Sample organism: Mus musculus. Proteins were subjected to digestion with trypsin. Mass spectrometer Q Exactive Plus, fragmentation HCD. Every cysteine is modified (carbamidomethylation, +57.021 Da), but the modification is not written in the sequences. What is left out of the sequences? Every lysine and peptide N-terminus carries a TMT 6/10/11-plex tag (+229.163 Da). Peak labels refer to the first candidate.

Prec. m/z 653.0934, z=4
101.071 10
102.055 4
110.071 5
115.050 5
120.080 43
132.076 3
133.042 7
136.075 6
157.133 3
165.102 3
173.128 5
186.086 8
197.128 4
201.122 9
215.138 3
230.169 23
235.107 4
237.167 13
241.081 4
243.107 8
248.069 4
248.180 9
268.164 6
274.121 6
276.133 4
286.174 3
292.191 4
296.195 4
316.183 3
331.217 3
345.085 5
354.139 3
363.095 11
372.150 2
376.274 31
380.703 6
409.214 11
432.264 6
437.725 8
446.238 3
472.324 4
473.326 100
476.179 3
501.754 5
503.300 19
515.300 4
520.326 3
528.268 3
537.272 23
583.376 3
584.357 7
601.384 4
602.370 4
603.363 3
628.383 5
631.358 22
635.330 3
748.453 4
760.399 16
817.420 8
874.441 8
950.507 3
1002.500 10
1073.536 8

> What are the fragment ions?
376.274 (y1), 473.326 (y2), 237.167 (y2²⁺), 601.384 (y3), 748.453 (y4), 950.507 (y6), 331.217 (b1), 432.264 (b2), 503.300 (b3), 631.358 (b4), 760.399 (b5), 817.420 (b6), 874.441 (b7), 1002.500 (b8), 1073.536 (b9), 583.376 (y3-H2O), 584.357 (y3-NH3), 603.363 (a4), 115.050 (int GG), 173.128 (int TV-CO), 186.086 (int GQ), 197.128 (int LT-H2O), 201.122 (int TV), 215.138 (int LT), 243.107 (int GGQ), 248.069 (int CS), 268.164 (int ALT-H2O), 274.121 (int IC), 276.133 (int FQ), 286.174 (int ALT), 345.085 (int CSD-H2O), 363.095 (int CSD), 372.150 (int QEGG), 476.179 (int ICSD), 101.071 (imm. Q), 102.055 (imm. E), 120.080 (imm. F), 133.042 (imm. C(cam)), 230.169 (whole tag)

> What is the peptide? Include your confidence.
  TTAQEGGQALTVICSDFQPK - almost certain

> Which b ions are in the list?
b1, b2, b3, b4, b5, b6, b7, b8 and b9.

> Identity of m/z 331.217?
mz=331.217; ion=b1; description=the first residue (T), charge 1+

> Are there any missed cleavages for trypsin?
None present.